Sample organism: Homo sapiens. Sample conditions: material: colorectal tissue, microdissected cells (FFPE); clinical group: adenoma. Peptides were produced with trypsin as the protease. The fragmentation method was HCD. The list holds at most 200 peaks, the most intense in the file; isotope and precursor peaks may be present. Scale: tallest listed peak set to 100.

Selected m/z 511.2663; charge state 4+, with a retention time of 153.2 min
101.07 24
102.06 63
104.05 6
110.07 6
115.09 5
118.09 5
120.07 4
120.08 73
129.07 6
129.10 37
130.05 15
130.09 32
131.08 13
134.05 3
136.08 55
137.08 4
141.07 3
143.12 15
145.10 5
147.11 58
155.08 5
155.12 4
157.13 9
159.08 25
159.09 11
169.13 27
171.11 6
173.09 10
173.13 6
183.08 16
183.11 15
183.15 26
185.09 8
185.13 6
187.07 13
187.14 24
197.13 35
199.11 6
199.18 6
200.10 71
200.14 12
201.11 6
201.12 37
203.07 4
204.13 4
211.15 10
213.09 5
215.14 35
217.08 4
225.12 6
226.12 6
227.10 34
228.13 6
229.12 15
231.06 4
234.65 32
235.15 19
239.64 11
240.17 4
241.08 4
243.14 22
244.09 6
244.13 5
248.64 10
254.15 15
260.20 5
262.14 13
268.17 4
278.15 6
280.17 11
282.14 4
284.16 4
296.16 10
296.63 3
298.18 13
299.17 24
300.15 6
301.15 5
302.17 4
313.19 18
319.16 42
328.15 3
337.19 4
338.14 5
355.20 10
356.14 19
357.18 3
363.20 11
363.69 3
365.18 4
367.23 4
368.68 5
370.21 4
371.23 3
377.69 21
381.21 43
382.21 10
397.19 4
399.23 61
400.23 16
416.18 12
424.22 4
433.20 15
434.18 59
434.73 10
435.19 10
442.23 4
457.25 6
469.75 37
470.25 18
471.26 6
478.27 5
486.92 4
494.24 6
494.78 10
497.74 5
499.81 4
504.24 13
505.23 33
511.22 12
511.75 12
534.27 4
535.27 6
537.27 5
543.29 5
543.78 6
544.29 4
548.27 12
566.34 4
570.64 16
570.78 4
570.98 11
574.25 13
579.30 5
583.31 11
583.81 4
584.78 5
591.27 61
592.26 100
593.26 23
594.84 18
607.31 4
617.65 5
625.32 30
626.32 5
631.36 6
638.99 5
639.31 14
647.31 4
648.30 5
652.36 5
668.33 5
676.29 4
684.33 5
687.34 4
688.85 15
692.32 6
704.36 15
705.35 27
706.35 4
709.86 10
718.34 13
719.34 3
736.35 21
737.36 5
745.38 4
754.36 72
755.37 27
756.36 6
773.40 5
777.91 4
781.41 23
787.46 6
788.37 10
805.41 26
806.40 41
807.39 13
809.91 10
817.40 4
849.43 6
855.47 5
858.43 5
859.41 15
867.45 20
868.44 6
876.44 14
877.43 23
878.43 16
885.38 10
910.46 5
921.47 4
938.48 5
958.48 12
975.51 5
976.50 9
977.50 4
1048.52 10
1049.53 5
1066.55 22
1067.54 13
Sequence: PVTTPEEIAQVATISAN[Deamidated]GDK
Probability: 98%
Not ruled out: none
Precursor mass error: +7.1 ppm
Bond coverage: 17 of 19
Taxon: Homo sapiens
Observed mass: 2041.036 Da
Residues whose order the peaks leave open: P1-V2, P5-E6
Fragment annotation: 592.26 is y6+, 754.36 is b7+, 102.06 is immonium E, 399.23 is b4+, 434.18 is y4+, 147.11 is y1+, 381.21 is b4-H2O+, 319.16 is y3+, 806.40 is y8+, 129.10 is y1-H2O+, 197.13 is b2+, 505.23 is y5+, 130.09 is y1-NH3+, 625.32 is b6+, 705.35 is y7+, 169.13 is a2+, 755.37 is b7+ isotope, 101.07 is immonium Q, 299.17 is internal AQV, 877.43 is y9+, 593.26 is y6+ isotope, 1066.55 is b10+, 736.35 is b7-H2O+, 867.45 is b8+, 356.14 is internal PEE, 400.23 is b4+ isotope, 878.43 is y9+ isotope, 859.41 is y9-H2O+, 298.18 is b3+, 262.14 is y2+, 574.25 is y6-H2O+, 416.18 is y4-H2O+, 958.48 is y10-H2O+, 280.17 is b3-H2O+, 788.37 is y8-H2O+, 435.19 is y4+ isotope, 976.50 is y10+, 300.15 is internal TTP, 543.78 is y11-H2O++, 244.09 is internal AN[Deamidated]G, 849.43 is b8-H2O+, 244.13 is y2-H2O+, 737.36 is b7-H2O+ isotope, 579.30 is y12-H2O++, 478.27 is b5-H2O+, 668.33 is internal PEEIAQ, 626.32 is b6+ isotope, 938.48 is b9+, 338.14 is internal PEE-H2O, 301.15 is y3-H2O+, 607.31 is b6-H2O+, 706.35 is y7+ isotope, 284.16 is internal VTT-H2O, 977.50 is y10+ isotope, 282.14 is internal TTP-H2O, 302.17 is internal VTT, 687.34 is y7-H2O+, 442.23 is internal EIAQ, 296.63 is y6++, 371.23 is a4+, 328.15 is internal TPE